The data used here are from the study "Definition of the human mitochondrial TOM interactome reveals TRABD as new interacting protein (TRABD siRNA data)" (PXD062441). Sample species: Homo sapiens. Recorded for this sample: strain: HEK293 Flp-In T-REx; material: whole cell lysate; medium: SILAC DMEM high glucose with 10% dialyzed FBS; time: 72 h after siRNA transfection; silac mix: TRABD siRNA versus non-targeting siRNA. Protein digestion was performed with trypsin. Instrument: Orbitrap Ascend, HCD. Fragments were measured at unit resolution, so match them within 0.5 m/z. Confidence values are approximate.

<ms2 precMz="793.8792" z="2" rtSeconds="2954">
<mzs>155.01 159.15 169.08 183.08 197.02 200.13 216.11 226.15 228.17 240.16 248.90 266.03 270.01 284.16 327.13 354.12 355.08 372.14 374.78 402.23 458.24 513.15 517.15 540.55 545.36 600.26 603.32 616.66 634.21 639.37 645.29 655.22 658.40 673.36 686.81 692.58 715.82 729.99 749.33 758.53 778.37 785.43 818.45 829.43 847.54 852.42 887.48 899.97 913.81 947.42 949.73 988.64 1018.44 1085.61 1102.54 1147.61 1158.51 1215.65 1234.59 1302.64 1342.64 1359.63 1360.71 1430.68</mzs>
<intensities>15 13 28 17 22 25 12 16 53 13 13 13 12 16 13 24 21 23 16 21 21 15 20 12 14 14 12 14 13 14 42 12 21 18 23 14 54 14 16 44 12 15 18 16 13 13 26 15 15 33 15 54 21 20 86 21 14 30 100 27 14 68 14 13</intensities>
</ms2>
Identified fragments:
658.40,y6
818.45,y7
947.42,y8
1018.44,y9
1147.61,y10
1234.59,y11
1430.68,y13
715.82,y13++
226.15,a3
Candidates, best first:
- GVPVSEAEC[+57.0215]TAMGLR[+10.0083]	0.99
PTMs: carbamidomethylation on C9 and a heavy SILAC label on R15 | Elemental formula: C58[13C]6H109N15[15N]4O23S2 | Precursor error: -1.8 ppm | Explained intensity: 20% | Bond coverage: 7 of 14 | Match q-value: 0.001 | Observed mass: 1585.744 Da | Order not fixed by the main ion series: G1-V2, P3-V4, T10-R15